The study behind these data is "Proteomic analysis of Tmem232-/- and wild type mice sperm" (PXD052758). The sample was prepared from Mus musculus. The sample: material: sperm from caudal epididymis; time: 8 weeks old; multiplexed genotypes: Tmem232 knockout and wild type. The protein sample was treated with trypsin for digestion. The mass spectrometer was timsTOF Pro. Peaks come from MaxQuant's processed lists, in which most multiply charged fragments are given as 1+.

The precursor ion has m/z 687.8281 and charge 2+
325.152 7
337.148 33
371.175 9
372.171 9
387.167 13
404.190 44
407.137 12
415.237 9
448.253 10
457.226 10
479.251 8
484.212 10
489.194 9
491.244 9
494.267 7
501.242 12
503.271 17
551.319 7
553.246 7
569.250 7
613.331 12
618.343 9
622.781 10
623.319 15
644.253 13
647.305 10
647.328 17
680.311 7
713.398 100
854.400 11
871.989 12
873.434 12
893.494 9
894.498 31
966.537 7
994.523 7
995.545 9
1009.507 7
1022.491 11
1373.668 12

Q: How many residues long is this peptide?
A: 11 residues.

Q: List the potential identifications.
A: EPQFC(cam)PLVC(cam)PK
Match probability: 99%
Other candidates: none in contention

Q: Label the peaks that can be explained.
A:
- 404.190: y3
- 503.271: y4
- 713.398: y6
- 873.434: y7
- 623.319: y10^2+
- 387.167: y3-NH3
- 337.148: b3-H2O
- 484.212: b4-H2O
- 644.253: b5-H2O
- 854.400: b7-H2O
- 371.175: int(C(cam)PL)

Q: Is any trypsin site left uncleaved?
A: No, none.